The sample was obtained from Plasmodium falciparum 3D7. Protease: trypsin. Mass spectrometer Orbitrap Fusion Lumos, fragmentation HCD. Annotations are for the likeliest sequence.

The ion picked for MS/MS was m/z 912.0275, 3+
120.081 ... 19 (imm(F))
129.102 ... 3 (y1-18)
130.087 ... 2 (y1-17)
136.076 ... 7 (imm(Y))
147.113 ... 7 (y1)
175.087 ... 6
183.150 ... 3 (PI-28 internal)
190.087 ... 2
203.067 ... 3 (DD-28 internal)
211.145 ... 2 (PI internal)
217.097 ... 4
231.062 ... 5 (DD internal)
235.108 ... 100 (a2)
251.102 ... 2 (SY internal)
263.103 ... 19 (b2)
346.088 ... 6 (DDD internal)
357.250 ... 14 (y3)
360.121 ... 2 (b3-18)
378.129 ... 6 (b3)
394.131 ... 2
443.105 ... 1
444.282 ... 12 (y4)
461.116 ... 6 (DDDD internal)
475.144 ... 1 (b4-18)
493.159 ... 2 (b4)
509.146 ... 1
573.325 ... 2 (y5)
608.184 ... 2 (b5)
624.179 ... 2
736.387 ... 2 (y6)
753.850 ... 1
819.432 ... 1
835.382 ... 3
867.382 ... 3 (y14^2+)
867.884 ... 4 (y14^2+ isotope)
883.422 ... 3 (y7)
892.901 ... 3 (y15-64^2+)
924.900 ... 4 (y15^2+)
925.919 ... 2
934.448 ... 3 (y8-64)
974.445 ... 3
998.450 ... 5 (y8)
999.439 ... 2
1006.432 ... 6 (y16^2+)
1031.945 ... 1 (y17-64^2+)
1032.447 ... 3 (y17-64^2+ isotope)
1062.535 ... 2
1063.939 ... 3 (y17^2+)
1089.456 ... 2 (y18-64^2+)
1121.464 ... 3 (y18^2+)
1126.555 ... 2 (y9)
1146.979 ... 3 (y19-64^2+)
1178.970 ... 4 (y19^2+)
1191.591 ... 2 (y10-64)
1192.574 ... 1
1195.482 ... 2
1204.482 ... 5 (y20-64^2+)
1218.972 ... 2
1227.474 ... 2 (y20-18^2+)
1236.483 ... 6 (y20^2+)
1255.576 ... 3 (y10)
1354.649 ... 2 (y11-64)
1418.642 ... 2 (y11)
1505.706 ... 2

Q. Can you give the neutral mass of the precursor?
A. Taking the proton mass 1.00728 off the m/z and then multiplying by 3 gives 2733.061 Da.

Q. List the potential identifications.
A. DFDDDDYDNNSYEKDM(ox)YESPIK
ID confidence: confident

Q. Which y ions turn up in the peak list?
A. y1, y3, y4, y5, y6, y7, y8, y9, y10, y11, y14, y15, y16, y17, y18, y19 and y20.

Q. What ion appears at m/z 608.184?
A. Peak at m/z 608.184, assigned b5: the first 5 residues (DFDDD), charge 1+.

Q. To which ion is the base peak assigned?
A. The ion at m/z 235.108 is a2, corresponding to the first 2 residues (DF), charge 1+, minus CO.

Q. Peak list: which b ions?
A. b2, b3, b4 and b5.